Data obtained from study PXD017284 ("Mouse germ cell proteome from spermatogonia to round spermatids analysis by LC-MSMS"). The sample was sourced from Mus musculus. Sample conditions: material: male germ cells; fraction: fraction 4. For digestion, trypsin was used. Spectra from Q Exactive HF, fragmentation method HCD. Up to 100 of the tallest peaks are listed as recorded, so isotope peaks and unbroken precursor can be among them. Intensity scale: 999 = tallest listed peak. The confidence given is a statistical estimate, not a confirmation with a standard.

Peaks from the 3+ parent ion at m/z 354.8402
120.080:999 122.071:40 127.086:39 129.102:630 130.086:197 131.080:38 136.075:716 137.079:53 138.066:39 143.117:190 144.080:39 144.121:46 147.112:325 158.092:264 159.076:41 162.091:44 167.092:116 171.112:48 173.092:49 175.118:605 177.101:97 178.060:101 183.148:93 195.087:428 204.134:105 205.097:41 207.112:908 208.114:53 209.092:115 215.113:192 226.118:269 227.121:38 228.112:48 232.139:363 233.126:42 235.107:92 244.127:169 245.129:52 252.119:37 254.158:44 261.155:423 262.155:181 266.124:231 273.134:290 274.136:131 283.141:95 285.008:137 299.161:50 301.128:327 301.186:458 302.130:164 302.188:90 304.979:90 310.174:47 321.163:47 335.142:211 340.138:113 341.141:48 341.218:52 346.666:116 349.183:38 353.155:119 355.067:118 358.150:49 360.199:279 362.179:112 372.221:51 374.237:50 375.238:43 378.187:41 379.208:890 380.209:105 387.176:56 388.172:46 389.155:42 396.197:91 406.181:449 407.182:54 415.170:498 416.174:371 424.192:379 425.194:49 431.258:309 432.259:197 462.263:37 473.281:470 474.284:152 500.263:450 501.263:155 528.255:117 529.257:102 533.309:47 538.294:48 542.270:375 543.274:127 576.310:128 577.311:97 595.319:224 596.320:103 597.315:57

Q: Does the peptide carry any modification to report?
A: No, there is none to report.

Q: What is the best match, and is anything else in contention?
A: GHASAPYFGR (prob. 0.99)

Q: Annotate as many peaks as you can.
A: 120.080 [imm F] | 379.208 [y3] | 136.075 [imm Y] | 175.118 [y1] | 406.181 [b5-H2O] | 195.087 [b2] | 424.192 [b5] | 542.270 [y4] | 232.139 [y2] | 158.092 [y1-NH3] | 266.124 [b3] | 335.142 [b4-H2O] | 215.113 [y2-NH3] | 543.274 [y4 iso1] | 353.155 [b4] | 167.092 [a2] | 362.179 [y3-NH3] | 380.209 [y3 iso1] | 396.197 [a5] | 407.182 [b5-H2O iso1] | 137.079 [imm Y iso1] | 425.194 [b5 iso1] | 252.119 [b6-H2O²⁺]
Looks chimeric with: HYGGLTGLNK, 3+, precursor 353.86. Ions: 147.112 [y1] | 261.155 [y2] | 301.128 [b2] | 358.150 [b3] | 374.237 [y3] | 415.170 [b4] | 431.258 [y4] | 528.255 [b5]